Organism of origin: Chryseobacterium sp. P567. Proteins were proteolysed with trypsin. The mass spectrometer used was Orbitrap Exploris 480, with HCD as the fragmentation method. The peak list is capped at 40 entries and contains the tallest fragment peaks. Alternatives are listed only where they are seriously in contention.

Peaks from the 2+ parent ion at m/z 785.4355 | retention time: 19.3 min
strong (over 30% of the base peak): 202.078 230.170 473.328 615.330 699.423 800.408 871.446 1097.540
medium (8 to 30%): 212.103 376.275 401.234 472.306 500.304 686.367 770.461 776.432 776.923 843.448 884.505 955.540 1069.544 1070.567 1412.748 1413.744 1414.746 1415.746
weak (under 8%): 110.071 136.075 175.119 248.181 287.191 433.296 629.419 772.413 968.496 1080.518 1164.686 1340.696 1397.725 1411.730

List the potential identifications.
1) [TMT6plex]-GNVDANAPEPK[TMT6plex] - 99%

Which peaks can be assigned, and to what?
376.275 y1, 473.328 y2, 699.423 y4, 770.461 y5, 884.505 y6, 955.540 y7, 1070.567 y8, 287.191 b1, 401.234 b2, 500.304 b3, 615.330 b4, 686.367 b5, 800.408 b6, 871.446 b7, 968.496 b8, 1097.540 b9, 1080.518 b9-17, 472.306 a3, 772.413 a6, 843.448 a7, 1069.544 a9, 776.432 precursor-18^2, 776.923 precursor-17^2, 230.170 whole tag

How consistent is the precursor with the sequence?
The deviation from the calculated m/z of 785.4355 is 0.0 ppm.

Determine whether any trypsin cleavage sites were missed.
Missed cleavages: none.